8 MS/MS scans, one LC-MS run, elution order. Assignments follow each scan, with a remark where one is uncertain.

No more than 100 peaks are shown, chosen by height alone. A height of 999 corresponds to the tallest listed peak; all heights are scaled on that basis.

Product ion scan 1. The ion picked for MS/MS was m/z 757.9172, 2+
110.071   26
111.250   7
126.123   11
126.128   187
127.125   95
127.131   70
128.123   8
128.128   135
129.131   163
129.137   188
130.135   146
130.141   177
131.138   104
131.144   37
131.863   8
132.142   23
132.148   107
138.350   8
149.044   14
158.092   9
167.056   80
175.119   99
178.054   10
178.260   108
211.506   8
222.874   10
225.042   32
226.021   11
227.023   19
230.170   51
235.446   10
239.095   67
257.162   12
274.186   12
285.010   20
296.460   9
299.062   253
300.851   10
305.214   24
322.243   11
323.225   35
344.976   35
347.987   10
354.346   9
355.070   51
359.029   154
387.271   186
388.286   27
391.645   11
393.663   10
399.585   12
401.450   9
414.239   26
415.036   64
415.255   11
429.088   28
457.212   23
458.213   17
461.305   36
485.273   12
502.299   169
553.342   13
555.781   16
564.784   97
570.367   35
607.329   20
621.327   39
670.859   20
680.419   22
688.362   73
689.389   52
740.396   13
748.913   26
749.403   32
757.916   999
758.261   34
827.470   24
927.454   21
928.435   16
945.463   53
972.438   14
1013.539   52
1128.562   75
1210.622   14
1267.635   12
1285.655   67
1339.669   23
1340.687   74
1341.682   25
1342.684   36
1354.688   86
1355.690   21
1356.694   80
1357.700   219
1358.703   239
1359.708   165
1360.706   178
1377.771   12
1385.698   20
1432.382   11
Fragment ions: 175.119 (y(1)) | 274.186 (y(2)) | 387.271 (y(3)) | 502.299 (y(4)) | 688.362 (y(6)) | 945.463 (y(8)) | 1377.771 (y(9)) | 689.389 (y(9)^2) | 570.367 (b(2)) | 827.470 (b(4)) | 1013.539 (b(6)) | 1128.562 (b(7)) | 564.784 (b(7)^2) | 621.327 (b(8)^2) | 670.859 (b(9)^2) | 158.092 (y(1)-NH3) | 257.162 (y(2)-NH3) | 485.273 (y(4)-NH3) | 927.454 (y(8)-H2O) | 928.435 (y(8)-NH3) | 553.342 (b(2)-NH3) | 680.419 (b(3)-H2O) | 555.781 (b(7)-H2O^2) | 748.913 (parent-H2O^2) | 749.403 (parent-NH3^2) | 757.916 (parent^2) | 110.071 (Imm-H) | 305.214 (tag ion) | 126.123 (reporter) | 126.128 (reporter) | 127.125 (reporter) | 127.131 (reporter) | 128.123 (reporter) | 128.128 (reporter) | 129.131 (reporter) | 129.137 (reporter) | 130.135 (reporter) | 130.141 (reporter) | 131.138 (reporter) | 131.144 (reporter) | 132.142 (reporter) | 132.148 (reporter)
Peptide: HK(tmtpro)QEADDIVR
Estimated confidence: 0.99
Chemical formula: C58[13C]7H108N18[15N]2O21
Precursor neutral mass: 1513.820 Da

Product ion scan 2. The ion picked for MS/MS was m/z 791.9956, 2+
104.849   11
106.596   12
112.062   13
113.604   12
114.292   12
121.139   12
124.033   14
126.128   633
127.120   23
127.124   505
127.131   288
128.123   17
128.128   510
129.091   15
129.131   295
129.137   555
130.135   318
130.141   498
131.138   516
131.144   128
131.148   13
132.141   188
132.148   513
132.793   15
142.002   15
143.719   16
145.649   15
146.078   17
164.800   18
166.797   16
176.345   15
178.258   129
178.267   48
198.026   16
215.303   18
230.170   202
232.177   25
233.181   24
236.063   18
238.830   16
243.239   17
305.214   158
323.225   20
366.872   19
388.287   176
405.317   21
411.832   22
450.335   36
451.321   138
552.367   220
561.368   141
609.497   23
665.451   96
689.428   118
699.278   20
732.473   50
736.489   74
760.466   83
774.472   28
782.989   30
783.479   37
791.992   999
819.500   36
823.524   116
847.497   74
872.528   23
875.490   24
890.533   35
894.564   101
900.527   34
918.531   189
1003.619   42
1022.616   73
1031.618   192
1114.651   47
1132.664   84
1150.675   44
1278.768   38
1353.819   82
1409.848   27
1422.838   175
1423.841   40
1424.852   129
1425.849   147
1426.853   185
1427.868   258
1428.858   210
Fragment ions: 451.321 (y(1)) | 552.367 (y(2)) | 665.451 (y(3)) | 736.489 (y(4)) | 823.524 (y(5)) | 894.564 (y(6)) | 1022.616 (y(7)) | 1150.675 (y(8)) | 561.368 (b(2)) | 689.428 (b(3)) | 760.466 (b(4)) | 847.497 (b(5)) | 918.531 (b(6)) | 1031.618 (b(7)) | 1132.664 (b(8)) | 900.527 (b(6)-H2O) | 1114.651 (b(8)-H2O) | 405.317 (a(1)) | 732.473 (a(4)) | 819.500 (a(5)) | 890.533 (a(6)) | 1003.619 (a(7)) | 782.989 (parent-H2O^2) | 783.479 (parent-NH3^2) | 791.992 (parent^2) | 305.214 (tag ion) | 126.128 (reporter) | 127.120 (reporter) | 127.124 (reporter) | 127.131 (reporter) | 128.123 (reporter) | 128.128 (reporter) | 129.131 (reporter) | 129.137 (reporter) | 130.135 (reporter) | 130.141 (reporter) | 131.138 (reporter) | 131.144 (reporter) | 131.148 (reporter) | 132.141 (reporter) | 132.148 (reporter)
Peptide: K(tmtpro)QQASAITK(tmtpro)
Estimated confidence: 0.95
Chemical formula: C57[13C]14H125N15[15N]4O20
Precursor neutral mass: 1581.977 Da

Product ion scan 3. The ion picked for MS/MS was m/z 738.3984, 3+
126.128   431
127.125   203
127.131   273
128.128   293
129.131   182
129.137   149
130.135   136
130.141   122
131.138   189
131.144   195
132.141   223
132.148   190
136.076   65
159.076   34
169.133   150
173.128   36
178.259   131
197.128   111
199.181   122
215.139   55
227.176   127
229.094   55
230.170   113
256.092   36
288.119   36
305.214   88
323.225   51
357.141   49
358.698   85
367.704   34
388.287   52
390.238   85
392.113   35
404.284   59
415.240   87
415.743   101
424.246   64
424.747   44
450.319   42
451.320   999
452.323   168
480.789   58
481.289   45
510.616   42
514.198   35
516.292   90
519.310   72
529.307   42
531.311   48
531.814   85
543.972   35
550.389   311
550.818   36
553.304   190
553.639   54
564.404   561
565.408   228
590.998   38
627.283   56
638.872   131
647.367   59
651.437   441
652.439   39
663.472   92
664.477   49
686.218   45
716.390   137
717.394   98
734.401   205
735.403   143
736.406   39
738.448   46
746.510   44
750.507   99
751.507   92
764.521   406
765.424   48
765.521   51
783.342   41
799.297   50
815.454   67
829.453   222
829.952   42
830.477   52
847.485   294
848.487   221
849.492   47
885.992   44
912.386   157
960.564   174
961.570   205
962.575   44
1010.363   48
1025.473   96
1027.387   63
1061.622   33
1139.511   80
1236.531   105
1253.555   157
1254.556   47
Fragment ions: 451.320 (y(1)) | 550.389 (y(2)) | 651.437 (y(3)) | 764.521 (y(4)) | 227.176 (b(2)) | 390.238 (b(3)) | 783.342 (b(6)) | 912.386 (b(7)) | 1025.473 (b(8)) | 1139.511 (b(9)) | 1253.555 (b(10)) | 746.510 (y(4)-H2O) | 1236.531 (b(10)-NH3) | 199.181 (a(2)) | 392.113 (M(ox)DE internal) | 136.076 (Imm-Y) | 305.214 (tag ion) | 126.128 (reporter) | 127.125 (reporter) | 127.131 (reporter) | 128.128 (reporter) | 129.131 (reporter) | 129.137 (reporter) | 130.135 (reporter) | 130.141 (reporter) | 131.138 (reporter) | 131.144 (reporter) | 132.141 (reporter) | 132.148 (reporter) | 452.323 (y(1)+i) | 652.439 (y(3)+i) | 765.521 (y(4)+i) | 1254.556 (b(10)+i)
Peptide: ILYMM(ox)DEINNPVLTVK(tmtpro)
Estimated confidence: 0.60
Other contenders: ILYM(ox)MDEINNPVLTVK(tmtpro) - 0.40
Precursor neutral mass: 2212.173 Da

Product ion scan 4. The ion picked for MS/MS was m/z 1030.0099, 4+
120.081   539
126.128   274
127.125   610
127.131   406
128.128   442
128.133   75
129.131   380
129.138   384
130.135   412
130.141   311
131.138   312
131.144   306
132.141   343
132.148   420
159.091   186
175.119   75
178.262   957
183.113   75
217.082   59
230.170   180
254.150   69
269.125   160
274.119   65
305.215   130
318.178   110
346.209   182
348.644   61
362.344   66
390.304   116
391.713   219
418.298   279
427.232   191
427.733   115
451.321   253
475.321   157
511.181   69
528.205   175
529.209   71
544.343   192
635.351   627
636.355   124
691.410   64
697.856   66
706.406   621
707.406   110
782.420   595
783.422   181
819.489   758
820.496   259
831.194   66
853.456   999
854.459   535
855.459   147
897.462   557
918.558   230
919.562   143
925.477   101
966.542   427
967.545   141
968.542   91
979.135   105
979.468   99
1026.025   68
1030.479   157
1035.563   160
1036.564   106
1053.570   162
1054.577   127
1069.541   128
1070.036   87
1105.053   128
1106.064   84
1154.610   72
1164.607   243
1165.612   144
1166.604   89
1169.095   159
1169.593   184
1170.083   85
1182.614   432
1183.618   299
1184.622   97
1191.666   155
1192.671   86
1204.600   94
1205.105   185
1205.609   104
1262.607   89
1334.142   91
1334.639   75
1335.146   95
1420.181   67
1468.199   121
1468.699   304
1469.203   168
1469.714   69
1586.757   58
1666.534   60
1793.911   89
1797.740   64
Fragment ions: 451.321 (y(1)) | 706.406 (y(4)) | 819.489 (y(5)) | 918.558 (y(6)) | 1191.666 (y(8)) | 1026.025 (y(16)^2) | 1069.541 (y(17)^2) | 1105.053 (y(18)^2) | 1169.095 (y(20)^2) | 1204.600 (y(21)^2) | 1334.142 (y(24)^2) | 1468.199 (y(27)^2) | 979.135 (y(27)^3) | 418.298 (b(1)) | 475.321 (b(2)) | 635.351 (b(3)) | 782.420 (b(4)) | 853.456 (b(5)) | 966.542 (b(6)) | 1053.570 (b(7)) | 1182.614 (b(8)) | 1035.563 (b(7)-H2O) | 1164.607 (b(8)-H2O) | 390.304 (a(1)) | 217.082 (SE internal) | 269.125 (PGN internal) | 274.119 (SW internal) | 528.205 (PGNGSD internal) | 120.081 (Imm-F) | 159.091 (Imm-W) | 305.215 (tag ion) | 126.128 (reporter) | 127.125 (reporter) | 127.131 (reporter) | 128.128 (reporter) | 128.133 (reporter) | 129.131 (reporter) | 129.138 (reporter) | 130.135 (reporter) | 130.141 (reporter) | 131.138 (reporter) | 131.144 (reporter) | 132.141 (reporter) | 132.148 (reporter) | 529.209 (PGNGSD internal+i) | 636.355 (b(3)+i) | 707.406 (y(4)+i) | 783.422 (b(4)+i) | 820.496 (y(5)+i) | 854.459 (b(5)+i) | 855.459 (b(5)+2i) | 919.562 (y(6)+i) | 967.545 (b(6)+i) | 968.542 (b(6)+2i) | 979.468 (y(27)^3+i) | 1036.564 (b(7)-H2O+i) | 1054.577 (b(7)+i) | 1070.036 (y(17)^2+i) | 1165.612 (b(8)-H2O+i) | 1169.593 (y(20)^2+i) | 1183.618 (b(8)+i) | 1184.622 (b(8)+2i) | 1192.671 (y(8)+i) | 1205.105 (y(21)^2+i) | 1205.609 (y(21)^2+2i) | 1334.639 (y(24)^2+i) | 1335.146 (y(24)^2+2i) | 1468.699 (y(27)^2+i) | 1469.203 (y(27)^2+2i) | 1469.714 (y(27)^2+3i)
Peptide: (tmtpro)-IGC(cam)FALSEPGNGSDAGAASTTAREEGDSWVLN(-nh3)GTK(tmtpro)
Estimated confidence: 0.70
Precursor neutral mass: 4116.010 Da

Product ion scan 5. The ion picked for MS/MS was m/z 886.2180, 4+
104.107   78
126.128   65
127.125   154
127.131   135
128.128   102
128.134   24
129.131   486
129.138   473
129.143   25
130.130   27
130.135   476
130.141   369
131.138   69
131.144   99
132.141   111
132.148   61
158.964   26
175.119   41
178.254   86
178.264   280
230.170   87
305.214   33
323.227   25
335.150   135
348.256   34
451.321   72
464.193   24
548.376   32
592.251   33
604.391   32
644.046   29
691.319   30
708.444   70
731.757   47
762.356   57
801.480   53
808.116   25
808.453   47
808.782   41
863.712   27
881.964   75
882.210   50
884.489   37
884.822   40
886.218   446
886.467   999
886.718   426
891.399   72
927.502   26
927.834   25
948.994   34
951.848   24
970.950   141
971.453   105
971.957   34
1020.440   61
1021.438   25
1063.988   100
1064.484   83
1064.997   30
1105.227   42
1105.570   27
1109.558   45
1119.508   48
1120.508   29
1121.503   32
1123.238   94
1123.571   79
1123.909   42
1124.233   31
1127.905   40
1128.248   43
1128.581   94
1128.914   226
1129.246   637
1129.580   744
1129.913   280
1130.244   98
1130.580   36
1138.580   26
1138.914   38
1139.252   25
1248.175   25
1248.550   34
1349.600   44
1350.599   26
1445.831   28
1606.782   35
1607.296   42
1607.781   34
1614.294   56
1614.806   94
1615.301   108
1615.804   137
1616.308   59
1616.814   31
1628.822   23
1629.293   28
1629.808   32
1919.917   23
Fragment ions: nothing assigned
Peptide: no confident match
Precursor neutral mass: 3540.843 Da

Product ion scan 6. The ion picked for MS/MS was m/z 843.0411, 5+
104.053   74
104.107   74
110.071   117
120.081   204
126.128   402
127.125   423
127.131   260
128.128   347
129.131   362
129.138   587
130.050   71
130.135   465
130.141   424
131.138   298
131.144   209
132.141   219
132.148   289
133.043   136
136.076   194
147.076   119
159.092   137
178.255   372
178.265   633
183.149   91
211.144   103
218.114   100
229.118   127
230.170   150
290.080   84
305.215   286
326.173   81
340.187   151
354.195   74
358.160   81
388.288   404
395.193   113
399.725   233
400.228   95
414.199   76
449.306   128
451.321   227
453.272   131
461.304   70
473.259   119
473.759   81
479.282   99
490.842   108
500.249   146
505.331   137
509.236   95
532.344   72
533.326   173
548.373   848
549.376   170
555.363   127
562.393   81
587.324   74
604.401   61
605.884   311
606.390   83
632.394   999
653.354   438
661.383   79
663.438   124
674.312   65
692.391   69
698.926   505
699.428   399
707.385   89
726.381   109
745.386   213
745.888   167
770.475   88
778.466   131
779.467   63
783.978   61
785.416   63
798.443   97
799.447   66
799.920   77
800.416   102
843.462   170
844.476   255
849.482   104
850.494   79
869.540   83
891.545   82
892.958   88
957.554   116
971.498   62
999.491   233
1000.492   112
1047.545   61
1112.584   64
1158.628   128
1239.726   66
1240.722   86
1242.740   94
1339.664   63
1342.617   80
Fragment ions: 451.321 (y(1)) | 548.373 (y(2)) | 490.842 (y(3)^2) | 555.363 (y(4)^2) | 605.884 (y(5)^2) | 698.926 (y(6)^2) | 783.978 (y(8)^2) | 999.491 (b(5)) | 500.249 (b(5)^2) | 726.381 (b(9)^2) | 799.920 (b(10)^2) | 1342.617 (b(20)-H2O^2) | 971.498 (a(5)) | 340.187 (PLE internal) | 414.199 (GQVE internal) | 453.272 (PLEL internal) | 707.385 (C(cam)NK(tmtpro) internal) | 849.482 (WTEK(tmtpro) internal) | 104.053 (Imm-M) | 120.081 (Imm-F) | 133.043 (Imm-C(cam)) | 136.076 (Imm-Y) | 159.092 (Imm-W) | 305.215 (tag ion) | 126.128 (reporter) | 127.125 (reporter) | 127.131 (reporter) | 128.128 (reporter) | 129.131 (reporter) | 129.138 (reporter) | 130.135 (reporter) | 130.141 (reporter) | 131.138 (reporter) | 131.144 (reporter) | 132.141 (reporter) | 132.148 (reporter) | 549.376 (y(2)+i) | 606.390 (y(5)^2+i) | 699.428 (y(6)^2+i) | 800.416 (b(10)^2+i) | 1000.492 (b(5)+i)
Peptide: YEC(cam)NK(tmtpro)PLELFGQVEVMC(cam)ENGIWTEK(tmtpro)PK(tmtpro)
Estimated confidence: 0.90
Chemical formula: C170[13C]21H299N39[15N]6O54S3
Precursor neutral mass: 4210.169 Da

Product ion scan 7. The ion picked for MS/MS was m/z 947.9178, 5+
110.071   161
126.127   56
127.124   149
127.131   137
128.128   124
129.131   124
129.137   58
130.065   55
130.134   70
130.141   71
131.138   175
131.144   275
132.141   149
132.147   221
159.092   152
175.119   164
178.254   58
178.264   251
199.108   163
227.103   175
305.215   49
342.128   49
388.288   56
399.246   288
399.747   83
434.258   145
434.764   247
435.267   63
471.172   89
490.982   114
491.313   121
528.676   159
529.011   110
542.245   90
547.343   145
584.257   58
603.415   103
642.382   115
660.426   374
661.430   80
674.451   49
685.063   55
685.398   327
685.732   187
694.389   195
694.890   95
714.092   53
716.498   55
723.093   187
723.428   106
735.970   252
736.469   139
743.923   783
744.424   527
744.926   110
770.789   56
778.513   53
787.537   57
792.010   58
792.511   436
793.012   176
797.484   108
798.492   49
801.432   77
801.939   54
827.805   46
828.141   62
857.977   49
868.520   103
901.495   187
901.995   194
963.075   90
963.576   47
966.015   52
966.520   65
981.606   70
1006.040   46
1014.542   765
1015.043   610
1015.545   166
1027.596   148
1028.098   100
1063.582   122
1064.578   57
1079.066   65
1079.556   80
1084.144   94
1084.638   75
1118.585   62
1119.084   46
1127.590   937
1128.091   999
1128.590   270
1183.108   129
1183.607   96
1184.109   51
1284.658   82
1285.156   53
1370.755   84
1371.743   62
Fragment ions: 175.119 (y(1)) | 1063.582 (y(9)) | 694.389 (y(12)^2) | 743.923 (y(13)^2) | 801.432 (y(14)^2) | 857.977 (y(15)^2) | 901.495 (y(16)^2) | 966.015 (y(17)^2) | 1014.542 (y(18)^2) | 1079.066 (y(19)^2) | 1127.590 (y(20)^2) | 1284.658 (y(22)^2) | 434.258 (b(1)) | 547.343 (b(2)) | 660.426 (b(3)) | 797.484 (b(4)) | 399.246 (b(4)^2) | 868.520 (b(5)) | 434.764 (b(5)^2) | 981.606 (b(6)) | 735.970 (b(8)^2) | 490.982 (b(8)^3) | 792.511 (b(9)^2) | 528.676 (b(9)^3) | 963.075 (b(12)^2) | 642.382 (b(12)^3) | 1027.596 (b(13)^2) | 685.398 (b(13)^3) | 1084.144 (b(14)^2) | 723.093 (b(14)^3) | 827.805 (b(16)^3) | 1370.755 (y(12)-NH3) | 1118.585 (y(20)-H2O^2) | 1183.108 (y(21)-NH3^2) | 199.108 (PE-CO internal) | 227.103 (PE internal) | 342.128 (PED internal) | 471.172 (PEDE internal) | 542.245 (PESLD internal) | 584.257 (PEDEI internal) | 603.415 (IGK(tmtpro) internal) | 674.451 (AIGK(tmtpro) internal) | 716.498 (IGK(tmtpro)I internal) | 110.071 (Imm-H) | 159.092 (Imm-W) | 305.215 (tag ion) | 126.127 (reporter) | 127.124 (reporter) | 127.131 (reporter) | 128.128 (reporter) | 129.131 (reporter) | 129.137 (reporter) | 130.134 (reporter) | 130.141 (reporter) | 131.138 (reporter) | 131.144 (reporter) | 132.141 (reporter) | 132.147 (reporter) | 399.747 (b(4)^2+i) | 435.267 (b(5)^2+i) | 491.313 (b(8)^3+i) | 529.011 (b(9)^3+i) | 661.430 (b(3)+i) | 685.732 (b(13)^3+i) | 694.890 (y(12)^2+i) | 723.428 (b(14)^3+i) | 736.469 (b(8)^2+i) | 744.424 (y(13)^2+i) | 744.926 (y(13)^2+2i) | 793.012 (b(9)^2+i) | 798.492 (b(4)+i) | 801.939 (y(14)^2+i) | 828.141 (b(16)^3+i) | 901.995 (y(16)^2+i) | 963.576 (b(12)^2+i) | 966.520 (y(17)^2+i) | 1015.043 (y(18)^2+i) | 1015.545 (y(18)^2+2i) | 1028.098 (b(13)^2+i) | 1064.578 (y(9)+i) | 1084.638 (b(14)^2+i) | 1119.084 (y(20)-H2O^2+i) | 1128.091 (y(20)^2+i) | 1128.590 (y(20)^2+2i) | 1183.607 (y(21)-NH3^2+i) | 1184.109 (y(21)-NH3^2+2i) | 1285.156 (y(22)^2+i)
Peptide: (tmtpro)-EILHAIGK(tmtpro)IPEDEIWQPEPESLDVPARPITSTFLER at M+1
Estimated confidence: 0.95
Chemical formula: C203[13C]14H343N49[15N]4O64
Precursor neutral mass: 4734.553 Da (M+1 peak)

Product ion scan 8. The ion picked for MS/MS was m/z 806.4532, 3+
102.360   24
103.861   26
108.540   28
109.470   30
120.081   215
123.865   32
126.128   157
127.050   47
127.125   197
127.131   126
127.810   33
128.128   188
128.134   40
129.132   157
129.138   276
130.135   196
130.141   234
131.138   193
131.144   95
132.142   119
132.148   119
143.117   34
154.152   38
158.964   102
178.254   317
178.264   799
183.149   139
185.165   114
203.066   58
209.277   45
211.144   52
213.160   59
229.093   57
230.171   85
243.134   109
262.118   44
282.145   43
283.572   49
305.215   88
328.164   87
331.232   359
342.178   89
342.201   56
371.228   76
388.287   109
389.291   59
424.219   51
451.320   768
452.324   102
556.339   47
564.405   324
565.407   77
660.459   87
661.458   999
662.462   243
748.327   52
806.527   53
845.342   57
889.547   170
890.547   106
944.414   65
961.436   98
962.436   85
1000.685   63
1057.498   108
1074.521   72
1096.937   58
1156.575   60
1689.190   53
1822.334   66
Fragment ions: 451.320 (y(1)) | 564.405 (y(2)) | 661.458 (y(3)) | 331.232 (y(3)^2) | 889.547 (y(6)) | 203.066 (b(2)) | 748.327 (b(7)) | 961.436 (b(9)) | 1074.521 (b(10)) | 845.342 (b(8)-NH3) | 944.414 (b(9)-NH3) | 1057.498 (b(10)-NH3) | 183.149 (PL-CO internal) | 185.165 (VL-CO internal) | 211.144 (PL internal) | 213.160 (VL internal) | 229.093 (NN internal) | 243.134 (IE internal) | 262.118 (FN internal) | 328.164 (NNV internal) | 342.178 (LNN internal) | 342.201 (VIE internal) | 120.081 (Imm-F) | 305.215 (tag ion) | 126.128 (reporter) | 127.125 (reporter) | 127.131 (reporter) | 128.128 (reporter) | 128.134 (reporter) | 129.132 (reporter) | 129.138 (reporter) | 130.135 (reporter) | 130.141 (reporter) | 131.138 (reporter) | 131.144 (reporter) | 132.142 (reporter) | 132.148 (reporter) | 452.324 (y(1)+i) | 565.407 (y(2)+i) | 662.462 (y(3)+i) | 890.547 (y(6)+i) | 962.436 (b(9)+i)
Peptide: SDFNGLNNVLVIELGGNPLK(tmtpro)
Estimated confidence: 0.90
Chemical formula: C102[13C]7H178N26[15N]2O33
Precursor neutral mass: 2416.338 Da

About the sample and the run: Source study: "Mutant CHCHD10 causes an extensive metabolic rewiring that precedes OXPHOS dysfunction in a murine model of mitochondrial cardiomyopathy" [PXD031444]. organism=Mus musculus. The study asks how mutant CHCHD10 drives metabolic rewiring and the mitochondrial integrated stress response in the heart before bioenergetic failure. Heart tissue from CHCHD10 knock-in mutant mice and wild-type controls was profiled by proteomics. Conditions of this sample: material: heart. enzyme=trypsin. Recorded with HCD fragmentation (instrument: Orbitrap Fusion Lumos).